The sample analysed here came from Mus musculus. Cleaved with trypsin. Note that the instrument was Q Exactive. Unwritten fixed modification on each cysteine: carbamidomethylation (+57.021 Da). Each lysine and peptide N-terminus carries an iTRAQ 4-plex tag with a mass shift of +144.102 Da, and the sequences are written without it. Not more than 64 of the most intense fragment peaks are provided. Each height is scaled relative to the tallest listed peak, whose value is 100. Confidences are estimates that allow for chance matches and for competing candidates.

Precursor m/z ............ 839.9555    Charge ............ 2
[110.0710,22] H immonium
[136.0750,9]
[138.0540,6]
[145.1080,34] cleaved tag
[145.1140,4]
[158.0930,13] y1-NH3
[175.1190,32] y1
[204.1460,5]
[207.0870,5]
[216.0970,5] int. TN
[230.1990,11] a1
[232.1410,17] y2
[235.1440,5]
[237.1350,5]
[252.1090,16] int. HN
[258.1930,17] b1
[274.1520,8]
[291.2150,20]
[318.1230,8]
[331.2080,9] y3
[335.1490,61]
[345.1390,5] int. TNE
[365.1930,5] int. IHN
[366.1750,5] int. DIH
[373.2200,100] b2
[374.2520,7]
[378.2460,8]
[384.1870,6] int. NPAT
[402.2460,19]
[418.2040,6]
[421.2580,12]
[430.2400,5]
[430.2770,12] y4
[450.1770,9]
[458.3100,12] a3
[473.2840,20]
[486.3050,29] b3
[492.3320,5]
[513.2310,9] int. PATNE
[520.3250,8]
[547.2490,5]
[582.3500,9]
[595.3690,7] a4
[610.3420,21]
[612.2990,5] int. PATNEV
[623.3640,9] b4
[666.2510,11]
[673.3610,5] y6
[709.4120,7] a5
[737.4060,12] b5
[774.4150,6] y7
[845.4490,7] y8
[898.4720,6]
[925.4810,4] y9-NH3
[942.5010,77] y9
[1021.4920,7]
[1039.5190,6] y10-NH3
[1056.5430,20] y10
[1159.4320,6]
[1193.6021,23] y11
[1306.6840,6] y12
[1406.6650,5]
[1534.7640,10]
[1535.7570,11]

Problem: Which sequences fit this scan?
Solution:
1) IDIHNPATNEVVGR: almost certain

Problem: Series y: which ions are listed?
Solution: y1, y2, y3, y4, y6, y7, y8, y9, y10, y11 and y12.

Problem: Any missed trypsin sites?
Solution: Zero.

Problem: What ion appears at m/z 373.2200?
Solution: m/z 373.2200 corresponds to b2, i.e. the first 2 residues (ID), charge 1+.

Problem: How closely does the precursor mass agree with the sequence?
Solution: Error in ppm: +2.6 (calculated m/z 839.9533).